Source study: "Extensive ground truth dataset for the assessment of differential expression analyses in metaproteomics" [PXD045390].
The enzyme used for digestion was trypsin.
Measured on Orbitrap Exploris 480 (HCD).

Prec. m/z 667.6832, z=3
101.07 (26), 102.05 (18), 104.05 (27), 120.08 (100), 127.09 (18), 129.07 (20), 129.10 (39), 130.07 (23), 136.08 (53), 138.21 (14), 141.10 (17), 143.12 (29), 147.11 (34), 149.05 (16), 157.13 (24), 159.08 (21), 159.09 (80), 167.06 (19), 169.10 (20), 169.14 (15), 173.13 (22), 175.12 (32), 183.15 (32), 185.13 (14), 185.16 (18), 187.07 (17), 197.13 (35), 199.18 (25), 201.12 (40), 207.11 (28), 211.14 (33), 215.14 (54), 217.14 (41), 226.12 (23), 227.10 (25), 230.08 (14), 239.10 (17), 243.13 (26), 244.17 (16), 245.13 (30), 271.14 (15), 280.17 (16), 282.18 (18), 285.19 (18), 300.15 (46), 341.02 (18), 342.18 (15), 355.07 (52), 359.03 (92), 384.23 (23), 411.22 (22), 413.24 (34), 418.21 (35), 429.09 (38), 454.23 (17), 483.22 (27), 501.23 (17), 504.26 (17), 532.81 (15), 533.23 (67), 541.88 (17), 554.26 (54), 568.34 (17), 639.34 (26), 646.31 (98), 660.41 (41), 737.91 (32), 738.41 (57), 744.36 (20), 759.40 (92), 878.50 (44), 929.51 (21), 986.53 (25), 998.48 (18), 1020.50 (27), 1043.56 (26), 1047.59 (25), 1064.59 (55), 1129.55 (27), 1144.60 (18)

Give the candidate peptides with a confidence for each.
MIAGLEEITGGGLLLDNER, 0.99

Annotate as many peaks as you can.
{"y1": 175.12, "y3": 418.21, "y4": 533.23, "y5": 646.31, "y6": 759.40, "y8": 929.51, "y9": 986.53, "y10": 1043.56, "y11": 1144.60, "b2": 245.13, "b7": 744.36, "b12": 1129.55, "a2": 217.14, "int. GLE": 300.15, "E immonium": 102.05, "M immonium": 104.05}